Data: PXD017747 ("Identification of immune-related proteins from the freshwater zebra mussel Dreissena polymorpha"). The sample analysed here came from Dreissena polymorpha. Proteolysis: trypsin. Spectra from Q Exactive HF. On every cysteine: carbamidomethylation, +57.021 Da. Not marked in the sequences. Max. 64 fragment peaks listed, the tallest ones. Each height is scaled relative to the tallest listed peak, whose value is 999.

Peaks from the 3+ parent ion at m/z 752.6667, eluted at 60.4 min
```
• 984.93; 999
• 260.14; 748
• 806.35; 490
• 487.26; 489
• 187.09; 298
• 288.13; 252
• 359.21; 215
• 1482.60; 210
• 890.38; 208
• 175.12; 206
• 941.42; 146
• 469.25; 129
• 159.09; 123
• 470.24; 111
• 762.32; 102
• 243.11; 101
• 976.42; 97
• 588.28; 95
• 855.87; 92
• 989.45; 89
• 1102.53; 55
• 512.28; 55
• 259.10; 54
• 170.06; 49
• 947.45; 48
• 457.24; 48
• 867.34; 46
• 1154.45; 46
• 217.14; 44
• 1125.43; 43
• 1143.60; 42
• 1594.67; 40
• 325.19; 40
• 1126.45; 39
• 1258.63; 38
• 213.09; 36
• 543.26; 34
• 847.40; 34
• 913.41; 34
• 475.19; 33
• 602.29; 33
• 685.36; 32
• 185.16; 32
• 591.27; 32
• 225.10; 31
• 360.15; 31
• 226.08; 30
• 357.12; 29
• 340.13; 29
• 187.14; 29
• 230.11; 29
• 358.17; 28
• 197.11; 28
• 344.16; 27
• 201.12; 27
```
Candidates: {"TWSGNVPTCELVQCDQPSR, carrying a sodium ion in place of a proton (+21.982 Da) at an undetermined site": "fairly high"}
Neutral mass: 2254.978 Da
Interpreted peaks: y17^2 984.93; a2 260.14; y13^2 806.35; y4 487.26; b2 288.13; y3 359.21; y7 890.38; y1 175.12; y16^2 941.42; y4-H2O 469.25; W immonium 159.09; y4-NH3 470.24; y6 762.32; y17-NH3^2 976.42; y14^2 855.87; y8 989.45; y9 1102.53; int. SGN 259.10; b10 1154.45; y13-NH3 1594.67; a10 1126.45; y9-NH3^2 543.26; y5 602.29